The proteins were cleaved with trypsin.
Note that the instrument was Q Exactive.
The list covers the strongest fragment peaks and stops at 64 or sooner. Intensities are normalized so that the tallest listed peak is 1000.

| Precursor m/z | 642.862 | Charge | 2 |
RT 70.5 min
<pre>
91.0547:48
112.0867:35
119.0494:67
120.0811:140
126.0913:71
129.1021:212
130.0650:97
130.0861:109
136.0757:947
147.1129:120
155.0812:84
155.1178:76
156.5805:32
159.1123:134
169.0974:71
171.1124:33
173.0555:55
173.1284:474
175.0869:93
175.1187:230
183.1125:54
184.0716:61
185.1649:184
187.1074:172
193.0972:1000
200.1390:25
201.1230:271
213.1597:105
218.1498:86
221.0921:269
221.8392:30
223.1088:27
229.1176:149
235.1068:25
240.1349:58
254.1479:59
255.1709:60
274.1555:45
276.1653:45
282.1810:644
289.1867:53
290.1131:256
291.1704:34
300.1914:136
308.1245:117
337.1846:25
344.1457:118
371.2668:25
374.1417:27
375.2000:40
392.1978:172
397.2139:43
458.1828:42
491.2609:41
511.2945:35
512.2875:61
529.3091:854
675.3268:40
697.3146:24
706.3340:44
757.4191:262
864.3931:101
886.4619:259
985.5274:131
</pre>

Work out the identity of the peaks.
y1 = 175.1187; y2 = 276.1653; y5 = 529.3091; y7 = 757.4191; y8 = 886.4619; y9 = 985.5274; b2 = 187.1074; b3 = 300.1914; y5-H2O = 511.2945; b2-H2O = 169.0974; b3-H2O = 282.1810; a2 = 159.1123; PGV internal = 254.1479; VED internal = 344.1457; imm R-NH3 = 112.0867

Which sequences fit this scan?
VSIVEDIPGVTR
Confidence: 0.99

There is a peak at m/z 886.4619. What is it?
You are looking at y8 at m/z 886.4619, which corresponds to the last 8 residues (EDIPGVTR), charge 1+.